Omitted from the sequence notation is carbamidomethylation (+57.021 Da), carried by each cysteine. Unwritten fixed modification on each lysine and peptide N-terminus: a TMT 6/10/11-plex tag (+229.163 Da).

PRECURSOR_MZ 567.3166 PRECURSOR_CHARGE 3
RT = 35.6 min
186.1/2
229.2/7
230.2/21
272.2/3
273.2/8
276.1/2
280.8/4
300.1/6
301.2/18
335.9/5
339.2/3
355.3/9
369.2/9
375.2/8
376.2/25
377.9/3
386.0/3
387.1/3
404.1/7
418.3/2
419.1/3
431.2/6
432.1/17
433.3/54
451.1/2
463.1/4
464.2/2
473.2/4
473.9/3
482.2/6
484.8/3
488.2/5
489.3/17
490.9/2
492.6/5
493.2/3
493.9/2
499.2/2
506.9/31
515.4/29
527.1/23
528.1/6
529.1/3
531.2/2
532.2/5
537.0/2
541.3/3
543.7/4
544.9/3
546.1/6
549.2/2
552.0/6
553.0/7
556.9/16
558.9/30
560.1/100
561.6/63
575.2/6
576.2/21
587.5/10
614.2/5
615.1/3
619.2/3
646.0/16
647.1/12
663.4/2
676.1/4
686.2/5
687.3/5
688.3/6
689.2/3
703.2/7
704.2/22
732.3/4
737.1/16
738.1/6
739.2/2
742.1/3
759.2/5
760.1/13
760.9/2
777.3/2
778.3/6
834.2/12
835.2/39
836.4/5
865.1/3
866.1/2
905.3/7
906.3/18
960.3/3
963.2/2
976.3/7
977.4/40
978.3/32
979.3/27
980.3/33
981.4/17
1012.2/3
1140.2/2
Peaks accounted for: 369.2: b4^2, 376.2: y1, 433.3: b5^2, 463.1: y2, 482.2: y6^2, 506.9: b6^2, 527.1: b2, 528.1: b2 isotope, 560.1: y3, 587.5: y8^2, 619.2: b8^2, 688.3: y4, 689.2: y4 isotope, 737.1: b4, 738.1: b4 isotope, 835.2: y5, 836.4: y5 isotope, 865.1: b5, 963.2: y6, 1012.2: b6
Top candidate: CHPLQFQPSK
Confidence: 99%
Modifications: only the fixed ones; Elemental formula: C71[13C]8H124N18[15N]2O19S; Theoretical neutral mass: 1698.9281 Da; Error: -0.1 ppm; Intensity explained: 33%; Bonds covered: 7 of 9; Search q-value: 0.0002; Protein's organism: Mus musculus; Order not shown by the fragments: C1-H2, P3-L4

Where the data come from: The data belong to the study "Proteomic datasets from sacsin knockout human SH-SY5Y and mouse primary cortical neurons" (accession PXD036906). This one is from Mus musculus. Proteins were digested with trypsin. MS/MS fragmentation: CID. Fragment masses are of low resolution, good to about 0.5 m/z.